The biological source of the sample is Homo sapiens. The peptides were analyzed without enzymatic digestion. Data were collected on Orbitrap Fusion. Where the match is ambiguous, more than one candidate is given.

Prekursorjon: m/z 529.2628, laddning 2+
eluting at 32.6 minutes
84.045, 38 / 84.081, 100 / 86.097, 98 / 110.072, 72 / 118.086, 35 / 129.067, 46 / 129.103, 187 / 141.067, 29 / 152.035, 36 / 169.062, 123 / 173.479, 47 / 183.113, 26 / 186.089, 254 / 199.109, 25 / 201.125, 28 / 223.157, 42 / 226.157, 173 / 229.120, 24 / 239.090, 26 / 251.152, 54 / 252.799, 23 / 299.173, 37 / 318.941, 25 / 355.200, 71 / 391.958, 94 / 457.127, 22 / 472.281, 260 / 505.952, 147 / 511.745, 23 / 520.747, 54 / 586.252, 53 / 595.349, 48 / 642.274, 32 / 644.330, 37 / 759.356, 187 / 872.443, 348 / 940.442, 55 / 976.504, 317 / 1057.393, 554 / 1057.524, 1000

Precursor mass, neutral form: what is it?
Taking the proton mass 1.00728 off the m/z and then multiplying by 2 gives 1056.511 Da.

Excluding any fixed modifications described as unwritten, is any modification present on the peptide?
Modifications to report: none.

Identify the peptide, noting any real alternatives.
1) GQLDGDPKEV	99%

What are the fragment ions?
84.045 is imm(E-H2O); 84.081 is imm(K-NH3); 86.097 is imm(L/I); 118.086 is y1; 169.062 is b2-NH3; 186.089 is b2; 229.120 is y2-H2O; 299.173 is b3; 355.200 is internal-PKE; 472.281 is y4; 520.747 is precursor-NH3++; 586.252 is b6; 644.330 is y6; 759.356 is y7; 872.443 is y8; 940.442 is b9; 1057.524 is precursor

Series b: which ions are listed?
b2, b3, b6 and b9.

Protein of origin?
Phosphatidylinositol-3,5-bisphosphate 3-phosphatase MTMR6 (MTMR6, Q9Y217), residues 384 to 393.

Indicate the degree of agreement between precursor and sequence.
theoretical_mz=529.2617; error=+2.2 ppm.

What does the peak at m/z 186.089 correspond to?
The m/z 186.089 peak is b2, meaning the first 2 residues (GQ), charge 1+.